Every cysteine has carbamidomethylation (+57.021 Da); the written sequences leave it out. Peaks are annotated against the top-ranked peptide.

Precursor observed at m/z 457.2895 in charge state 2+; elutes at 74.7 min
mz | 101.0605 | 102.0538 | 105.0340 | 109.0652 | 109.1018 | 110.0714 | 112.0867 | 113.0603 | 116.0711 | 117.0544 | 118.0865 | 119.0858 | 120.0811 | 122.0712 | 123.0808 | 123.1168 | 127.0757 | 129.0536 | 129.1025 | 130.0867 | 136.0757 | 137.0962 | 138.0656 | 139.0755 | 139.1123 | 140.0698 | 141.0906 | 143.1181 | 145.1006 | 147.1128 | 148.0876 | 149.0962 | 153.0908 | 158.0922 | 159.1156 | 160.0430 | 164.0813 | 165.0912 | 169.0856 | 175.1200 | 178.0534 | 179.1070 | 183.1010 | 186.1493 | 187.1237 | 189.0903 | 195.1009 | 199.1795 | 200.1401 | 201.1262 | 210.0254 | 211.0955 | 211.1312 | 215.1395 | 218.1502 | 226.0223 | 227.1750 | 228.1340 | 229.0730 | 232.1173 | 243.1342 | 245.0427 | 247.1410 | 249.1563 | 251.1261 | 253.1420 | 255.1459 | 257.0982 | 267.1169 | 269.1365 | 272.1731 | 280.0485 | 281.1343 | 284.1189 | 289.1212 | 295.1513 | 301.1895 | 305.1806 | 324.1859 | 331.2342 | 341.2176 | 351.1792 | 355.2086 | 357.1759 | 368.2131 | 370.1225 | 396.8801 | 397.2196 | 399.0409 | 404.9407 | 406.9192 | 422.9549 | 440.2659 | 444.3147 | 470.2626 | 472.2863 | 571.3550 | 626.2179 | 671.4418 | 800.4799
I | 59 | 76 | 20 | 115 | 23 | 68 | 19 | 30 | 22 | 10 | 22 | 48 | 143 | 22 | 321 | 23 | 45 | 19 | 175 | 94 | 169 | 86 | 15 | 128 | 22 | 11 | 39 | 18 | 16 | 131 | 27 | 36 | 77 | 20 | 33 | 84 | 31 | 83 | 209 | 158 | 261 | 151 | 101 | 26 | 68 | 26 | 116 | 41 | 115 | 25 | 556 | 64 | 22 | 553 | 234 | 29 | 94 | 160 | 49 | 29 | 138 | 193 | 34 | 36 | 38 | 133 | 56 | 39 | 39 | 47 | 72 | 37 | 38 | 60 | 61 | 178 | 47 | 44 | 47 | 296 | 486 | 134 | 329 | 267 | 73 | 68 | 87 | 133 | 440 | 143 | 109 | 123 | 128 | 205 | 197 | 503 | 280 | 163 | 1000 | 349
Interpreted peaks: E immonium 102.05, y1-H2O 129.10, y1-NH3 130.09, y1 147.11, y2-H2O 200.14, y2-NH3 201.13, a2 215.14, y2 218.15, b2 243.13, y3 331.23, NLL internal 341.22, b3 357.18, y4 444.31, b4 470.26, y6 671.44, y7 800.48
Proposed sequence: LENLLLAK
Chance of being right: 99%
Other candidates: none
Mods: none; Cleavages seen: 7 of 7; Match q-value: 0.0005; Protein's organism: Chlamydomonas reinhardtii; Neutral mass: 912.564 Da; Stretches of unproven order: none

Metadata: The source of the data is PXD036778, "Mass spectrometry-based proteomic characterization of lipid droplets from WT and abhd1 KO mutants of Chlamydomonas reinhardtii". The sample is from Chlamydomonas reinhardtii. Lipid droplets were isolated from nitrogen-starved Chlamydomonas reinhardtii wild type and two abhd1 insertional knockout mutants. Label-free proteomics compares the LD protein composition between the mutants and wild type, with three replicates each. Sample details: material: isolated lipid droplets; treatment: nitrogen starvation; genotype: abhd1-2 knockout. For digestion, trypsin was used. Spectrometer: Q Exactive HF.